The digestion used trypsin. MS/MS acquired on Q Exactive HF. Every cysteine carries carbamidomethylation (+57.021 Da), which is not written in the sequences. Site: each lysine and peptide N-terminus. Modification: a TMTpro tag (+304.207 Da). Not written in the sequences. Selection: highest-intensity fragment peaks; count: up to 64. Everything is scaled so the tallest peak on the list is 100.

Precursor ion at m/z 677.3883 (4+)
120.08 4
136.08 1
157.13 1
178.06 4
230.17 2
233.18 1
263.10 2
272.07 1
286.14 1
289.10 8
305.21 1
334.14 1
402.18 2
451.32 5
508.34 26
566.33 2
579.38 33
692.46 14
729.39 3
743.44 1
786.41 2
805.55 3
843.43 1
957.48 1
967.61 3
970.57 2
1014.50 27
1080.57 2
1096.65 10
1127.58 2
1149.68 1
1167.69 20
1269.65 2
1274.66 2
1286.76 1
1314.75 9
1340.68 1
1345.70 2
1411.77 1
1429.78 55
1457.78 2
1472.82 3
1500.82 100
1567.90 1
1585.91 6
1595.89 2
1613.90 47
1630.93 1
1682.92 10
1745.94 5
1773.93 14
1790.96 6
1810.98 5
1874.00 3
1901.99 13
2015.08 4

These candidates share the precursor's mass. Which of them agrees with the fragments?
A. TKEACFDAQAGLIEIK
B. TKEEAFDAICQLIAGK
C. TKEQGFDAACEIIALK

B, namely TKEEAFDAICQLIAGK. In terms of matched b and y ions, the counts are 2 for A, 15 for B and 2 for C.

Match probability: 0.99
Marked peaks: 120.08 [Imm-F], 263.10 [internal FD], 289.10 [internal CQ], 305.21 [tag ion], 334.14 [internal AFD], 402.18 [internal ICQ], 451.32 [y1], 508.34 [y2], 579.38 [y3], 692.46 [y4], 805.55 [y5], 967.61 [b3], 1096.65 [b4], 1149.68 [b5-H2O], 1167.69 [b5], 1286.76 [a6], 1314.75 [b6], 1411.77 [b7-H2O], 1429.78 [b7], 1472.82 [a8], 1500.82 [b8], 1585.91 [a9], 1595.89 [b9-H2O], 1613.90 [b9], 1745.94 [a10], 1773.93 [b10], 1874.00 [a11], 1901.99 [b11], 2015.08 [b12]